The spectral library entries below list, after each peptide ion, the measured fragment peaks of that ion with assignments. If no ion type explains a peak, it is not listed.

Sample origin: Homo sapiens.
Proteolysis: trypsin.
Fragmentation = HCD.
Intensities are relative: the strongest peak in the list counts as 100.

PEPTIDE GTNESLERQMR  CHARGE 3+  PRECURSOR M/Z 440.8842
101.072 5 Imm-Q
102.056 6 Imm-E
131.082 25 a2
141.066 9 b2-H2O
159.077 17 b2
173.129 8 int(SL-CO)
175.119 11 y1
189.088 6 int(ES-CO)
199.072 4 int(ES-H2O)
201.124 8 int(SL)
216.099 7 int(TN)
217.083 6 int(ES)
226.083 3 int(NE-H2O)
244.093 7 int(NE)
295.664 13 y4(2+)
360.186 9 y5(2+)
416.728 16 y6(2+)
434.216 5 y3
434.880 11 parent-H2O(3+)
460.244 42 y7(2+)
515.758 10 y8-H2O(2+)
516.253 5 y8-NH3(2+)
524.766 30 y8(2+)
564.764 8 b10-H2O(2+)
572.783 4 y9-H2O(2+)
573.275 33 y9-NH3(2+)
581.787 100 y9(2+)
702.337 6 y5-NH3
902.457 4 y7-NH3
Certainty: 99%